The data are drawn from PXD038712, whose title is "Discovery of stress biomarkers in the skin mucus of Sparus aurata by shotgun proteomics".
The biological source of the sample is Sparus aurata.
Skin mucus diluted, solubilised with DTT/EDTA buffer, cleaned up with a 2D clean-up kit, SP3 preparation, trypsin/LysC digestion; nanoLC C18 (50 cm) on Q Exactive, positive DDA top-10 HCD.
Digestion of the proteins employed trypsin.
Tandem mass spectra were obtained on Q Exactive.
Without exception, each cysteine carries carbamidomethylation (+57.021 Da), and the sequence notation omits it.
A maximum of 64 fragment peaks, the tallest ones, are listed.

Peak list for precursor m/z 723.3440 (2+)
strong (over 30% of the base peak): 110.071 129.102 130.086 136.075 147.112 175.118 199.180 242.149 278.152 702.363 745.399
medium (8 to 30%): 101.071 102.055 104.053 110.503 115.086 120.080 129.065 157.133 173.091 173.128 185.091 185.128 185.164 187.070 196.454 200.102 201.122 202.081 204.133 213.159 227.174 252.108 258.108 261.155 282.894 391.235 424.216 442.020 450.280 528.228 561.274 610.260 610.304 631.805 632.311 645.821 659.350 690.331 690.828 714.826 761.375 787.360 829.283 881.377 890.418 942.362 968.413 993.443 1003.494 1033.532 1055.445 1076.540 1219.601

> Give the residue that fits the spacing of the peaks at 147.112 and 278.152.
The gap equals 131.040 and corresponds to methionine (M), which has a residue mass of 131.040.

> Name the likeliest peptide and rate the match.
1. IINHSTCNDLMK (prob. 99%)

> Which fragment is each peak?
147.112: y1
278.152: y2
391.235: y3
881.377: y7
968.413: y8
610.260: y10 2+
227.174: b2
1055.445: b9
528.228: b9 2+
129.102: y1-H2O
130.086: y1-NH3
199.180: a2
714.826: prec-NH3 2+
104.053: imm. M
110.071: imm. H